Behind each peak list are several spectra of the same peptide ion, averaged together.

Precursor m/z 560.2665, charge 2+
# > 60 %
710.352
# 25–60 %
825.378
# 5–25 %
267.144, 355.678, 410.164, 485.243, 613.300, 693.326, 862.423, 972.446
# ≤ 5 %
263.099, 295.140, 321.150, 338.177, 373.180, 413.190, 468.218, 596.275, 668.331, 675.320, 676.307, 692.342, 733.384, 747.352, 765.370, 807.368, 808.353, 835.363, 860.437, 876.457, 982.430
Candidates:
- FFDPQFYR [0.99]
Calculated mass: 1118.5185 Da; Residues the ladder does not order: Y7-R8
Explained peaks:
  338.18 y2 +YR
  485.24 y3 +F
  613.30 y4 +Q
  710.35 y5 +P
  355.68 y5++
  825.38 y6 +D
  413.19 y6++
  972.45 y7 +F
  295.14 b2 +FF
  410.16 b3 +D
  321.15 y2-NH3
  468.22 y3-NH3
  596.28 y4-NH3
  693.33 y5-NH3
  807.37 y6-H2O
  808.35 y6-NH3
  267.14 a2
  263.10 internal FD
  373.18 internal PQF

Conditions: Source organism: Zea mays. The spectra were recorded with CID fragmentation.